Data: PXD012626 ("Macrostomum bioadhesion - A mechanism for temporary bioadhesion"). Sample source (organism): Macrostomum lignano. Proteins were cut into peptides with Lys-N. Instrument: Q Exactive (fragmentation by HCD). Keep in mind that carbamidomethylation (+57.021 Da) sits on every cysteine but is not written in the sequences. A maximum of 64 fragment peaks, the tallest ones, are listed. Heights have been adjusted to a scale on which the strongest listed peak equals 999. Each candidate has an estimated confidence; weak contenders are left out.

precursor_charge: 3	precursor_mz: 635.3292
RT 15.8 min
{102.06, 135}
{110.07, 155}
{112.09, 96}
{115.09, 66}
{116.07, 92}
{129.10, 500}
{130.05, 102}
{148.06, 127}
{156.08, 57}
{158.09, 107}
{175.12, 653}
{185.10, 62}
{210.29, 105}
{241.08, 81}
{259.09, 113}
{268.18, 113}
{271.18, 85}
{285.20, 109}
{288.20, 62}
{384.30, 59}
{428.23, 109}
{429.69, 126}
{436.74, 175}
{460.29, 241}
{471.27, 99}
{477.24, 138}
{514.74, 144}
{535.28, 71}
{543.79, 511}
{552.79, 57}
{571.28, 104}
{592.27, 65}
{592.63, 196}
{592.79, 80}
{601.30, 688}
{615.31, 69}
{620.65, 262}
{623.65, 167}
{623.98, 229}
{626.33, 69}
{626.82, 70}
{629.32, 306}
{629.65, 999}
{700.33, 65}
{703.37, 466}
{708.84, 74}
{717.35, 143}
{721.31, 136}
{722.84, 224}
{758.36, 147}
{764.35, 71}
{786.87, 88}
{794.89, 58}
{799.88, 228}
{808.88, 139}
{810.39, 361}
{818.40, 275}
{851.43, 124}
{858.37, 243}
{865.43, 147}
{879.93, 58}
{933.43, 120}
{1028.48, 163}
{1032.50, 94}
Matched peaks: [(175.12, "y1+"), (288.20, "y2+"), (460.29, "y4+"), (703.37, "y6+"), (818.40, "y7+"), (933.43, "y8+"), (1032.50, "y9+"), (717.35, "y13++"), (810.39, "y15++"), (592.63, "y16+++"), (285.20, "b2+"), (471.27, "b4+"), (436.74, "b8++"), (543.79, "b10++"), (601.30, "b11++"), (722.84, "b13++"), (758.36, "b14++"), (808.88, "b15++"), (865.43, "b16++"), (158.09, "y1-NH3+"), (271.18, "y2-NH3+"), (708.84, "y13-NH3++"), (879.93, "y16-NH3++"), (268.18, "b2-NH3+"), (428.23, "b8-NH3++"), (535.28, "b10-NH3++"), (592.79, "b11-NH3++"), (799.88, "b15-H2O++"), (629.32, "precursor-H2O+++"), (629.65, "precursor-NH3+++"), (102.06, "imm(E)"), (112.09, "imm(R-NH3)")]
Matches:
1. KRGETSGRVDDNEATIR: high
PTMs: none; Molecular formula: C75H130N28O30; Monoisotopic mass: 1902.9508 Da; Matched intensity: 65%; Backbone bonds with an ion: 11 of 16; Neutral mass: 1902.966 Da; Residues whose order the peaks leave open: G3-E4, T5-R8, N12-E13
Probable second peptide in the scan: KLGIHEDSTNR/2 at m/z 635.33, with y4+ 477.24, y5+ 592.27, y6+ 721.31, y7+ 858.37, y9+ 1028.48